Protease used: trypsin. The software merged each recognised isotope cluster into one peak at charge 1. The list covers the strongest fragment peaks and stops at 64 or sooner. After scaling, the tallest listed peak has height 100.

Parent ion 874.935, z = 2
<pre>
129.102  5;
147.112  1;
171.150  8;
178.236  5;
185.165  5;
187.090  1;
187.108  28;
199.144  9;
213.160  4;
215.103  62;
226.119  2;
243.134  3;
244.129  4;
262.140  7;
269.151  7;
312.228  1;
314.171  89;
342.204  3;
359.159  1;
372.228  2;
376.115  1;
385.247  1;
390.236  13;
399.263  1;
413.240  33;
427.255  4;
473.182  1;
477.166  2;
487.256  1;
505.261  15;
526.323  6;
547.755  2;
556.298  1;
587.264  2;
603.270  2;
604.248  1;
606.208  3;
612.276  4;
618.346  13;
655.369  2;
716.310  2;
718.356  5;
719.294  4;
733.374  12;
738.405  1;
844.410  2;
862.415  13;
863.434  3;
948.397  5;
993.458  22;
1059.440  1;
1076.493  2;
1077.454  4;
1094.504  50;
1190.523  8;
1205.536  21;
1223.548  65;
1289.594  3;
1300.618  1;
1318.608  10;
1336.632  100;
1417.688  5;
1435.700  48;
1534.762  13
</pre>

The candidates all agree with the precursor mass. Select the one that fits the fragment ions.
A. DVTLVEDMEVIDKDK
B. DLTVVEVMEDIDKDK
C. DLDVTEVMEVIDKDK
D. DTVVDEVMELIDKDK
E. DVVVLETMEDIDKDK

DVVVLETMEDIDKDK, choice E. For the b and y ions, the match counts are 7 for A, 8 for B, 5 for C, 5 for D and 21 for E.

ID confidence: 99%
Annotated peaks:
y1: 147.112
y2: 262.140
y3: 390.236
y4: 505.261
y5: 618.346
y6: 733.374
y7: 862.415
y8: 993.458
y9: 1094.504
y9++: 547.755
y10: 1223.548
y10++: 612.276
y11: 1336.632
y12: 1435.700
y12++: 718.356
y13: 1534.762
b2: 215.103
b3: 314.171
b4: 413.240
b5: 526.323
b6: 655.369
y1-H2O: 129.102
y2-H2O: 244.129
y3-H2O: 372.228
y4-H2O: 487.256
y7-H2O: 844.410
y9-H2O: 1076.493
y10-H2O: 1205.536
y10-H2O++: 603.270
y12-H2O: 1417.688
b7-H2O: 738.405
a2: 187.108
a4: 385.247
int. VV-CO: 171.150
int. VL-CO: 185.165
int. VV: 199.144
int. VL: 213.160
int. LE: 243.134
int. VVL: 312.228
int. VLE: 342.204
int. DKD: 359.159
int. MED: 376.115
int. TMED: 477.166